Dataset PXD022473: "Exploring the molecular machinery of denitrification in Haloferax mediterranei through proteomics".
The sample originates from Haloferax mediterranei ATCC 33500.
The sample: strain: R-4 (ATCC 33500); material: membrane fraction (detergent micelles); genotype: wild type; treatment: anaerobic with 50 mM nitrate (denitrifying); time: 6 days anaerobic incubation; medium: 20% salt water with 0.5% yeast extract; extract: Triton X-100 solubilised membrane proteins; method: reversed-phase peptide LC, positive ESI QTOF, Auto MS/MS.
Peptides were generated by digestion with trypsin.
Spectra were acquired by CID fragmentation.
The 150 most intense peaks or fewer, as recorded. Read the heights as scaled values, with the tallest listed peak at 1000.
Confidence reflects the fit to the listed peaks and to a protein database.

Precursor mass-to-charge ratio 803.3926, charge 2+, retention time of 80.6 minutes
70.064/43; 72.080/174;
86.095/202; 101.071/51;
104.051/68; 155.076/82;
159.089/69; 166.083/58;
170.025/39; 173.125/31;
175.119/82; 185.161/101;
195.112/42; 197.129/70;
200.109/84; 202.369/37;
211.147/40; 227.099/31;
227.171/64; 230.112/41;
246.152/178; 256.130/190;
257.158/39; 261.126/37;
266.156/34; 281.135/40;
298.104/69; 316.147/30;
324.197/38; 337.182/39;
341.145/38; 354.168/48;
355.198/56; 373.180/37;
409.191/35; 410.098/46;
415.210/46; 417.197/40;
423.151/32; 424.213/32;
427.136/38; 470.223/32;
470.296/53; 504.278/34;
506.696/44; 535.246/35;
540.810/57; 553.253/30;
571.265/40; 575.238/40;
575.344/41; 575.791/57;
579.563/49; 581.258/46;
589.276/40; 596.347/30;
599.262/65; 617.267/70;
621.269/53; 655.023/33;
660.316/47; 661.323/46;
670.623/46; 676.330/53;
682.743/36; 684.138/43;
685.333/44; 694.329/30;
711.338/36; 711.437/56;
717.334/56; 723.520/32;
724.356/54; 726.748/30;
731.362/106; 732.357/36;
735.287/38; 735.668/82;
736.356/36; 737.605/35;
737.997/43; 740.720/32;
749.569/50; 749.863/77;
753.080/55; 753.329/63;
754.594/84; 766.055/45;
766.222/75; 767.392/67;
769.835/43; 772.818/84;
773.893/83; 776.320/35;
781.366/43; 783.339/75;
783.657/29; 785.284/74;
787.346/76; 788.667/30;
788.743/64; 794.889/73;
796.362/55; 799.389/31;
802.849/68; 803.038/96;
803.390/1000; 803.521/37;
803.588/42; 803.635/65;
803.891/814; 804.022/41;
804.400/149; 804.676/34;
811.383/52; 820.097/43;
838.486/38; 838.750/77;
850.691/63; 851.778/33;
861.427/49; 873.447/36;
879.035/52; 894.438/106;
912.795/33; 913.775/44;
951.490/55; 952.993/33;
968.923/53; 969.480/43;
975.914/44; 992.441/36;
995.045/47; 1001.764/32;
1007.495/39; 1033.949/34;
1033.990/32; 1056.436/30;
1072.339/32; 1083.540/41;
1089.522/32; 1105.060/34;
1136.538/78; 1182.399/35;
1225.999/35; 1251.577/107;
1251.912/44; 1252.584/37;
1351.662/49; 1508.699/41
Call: PGTVDELYAALDDAR (0.99)
Modifications: none; Theoretical neutral mass: 1604.7682 Da; Mass error: +1.5 ppm; Bond coverage: 10 of 14; Protein: 1,4-dihydroxy-2-naphthoyl-CoA synthase (menB, I3R4S7); Position in protein: 49-63; Organism: Haloferax mediterranei
Annotation:
mz,ion
175.12,y1
246.15,y2
660.32,y6
731.36,y7
894.44,y8
1007.50,y9
1136.54,y10
1251.58,y11
1508.70,y14
256.13,b3
355.20,b4
470.22,b5
599.26,b6
717.33,y13-H2O++
337.18,b4-H2O
581.26,b6-H2O
694.33,b7-H2O
571.27,a6
794.89,parent-NH3++
803.39,parent++
316.15,int. TVD
70.06,immonium P
72.08,immonium V
86.10,immonium L/I
1252.58,y11 iso1